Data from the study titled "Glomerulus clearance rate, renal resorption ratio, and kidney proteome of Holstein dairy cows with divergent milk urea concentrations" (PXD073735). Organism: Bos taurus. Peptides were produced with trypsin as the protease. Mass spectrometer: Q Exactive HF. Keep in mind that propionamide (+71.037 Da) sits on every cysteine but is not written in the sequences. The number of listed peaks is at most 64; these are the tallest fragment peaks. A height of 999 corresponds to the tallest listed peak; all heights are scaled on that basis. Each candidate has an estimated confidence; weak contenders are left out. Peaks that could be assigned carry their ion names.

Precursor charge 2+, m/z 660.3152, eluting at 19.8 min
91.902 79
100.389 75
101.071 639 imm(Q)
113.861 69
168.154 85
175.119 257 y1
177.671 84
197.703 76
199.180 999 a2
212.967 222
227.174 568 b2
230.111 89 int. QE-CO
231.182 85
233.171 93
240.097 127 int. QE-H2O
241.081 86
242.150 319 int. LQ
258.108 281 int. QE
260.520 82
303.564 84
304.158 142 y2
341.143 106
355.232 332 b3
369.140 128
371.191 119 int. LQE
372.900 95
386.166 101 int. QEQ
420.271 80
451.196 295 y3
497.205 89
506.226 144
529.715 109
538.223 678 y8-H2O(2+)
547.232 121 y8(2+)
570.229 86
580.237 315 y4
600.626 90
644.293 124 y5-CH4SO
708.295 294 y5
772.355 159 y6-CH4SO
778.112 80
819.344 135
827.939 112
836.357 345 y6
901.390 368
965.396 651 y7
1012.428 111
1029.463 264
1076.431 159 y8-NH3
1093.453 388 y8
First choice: ILQEQQEM[Oxidation]ER [confident]
PTMs: oxidation on M8 | Elemental formula: C53H90N16O21S | Precursor error: -2.2 ppm | Share of listed intensity explained: 71% | Protein match: Harmonin (USH1C, Q3MHQ0) | Location: 330-339 | Organism: Bos taurus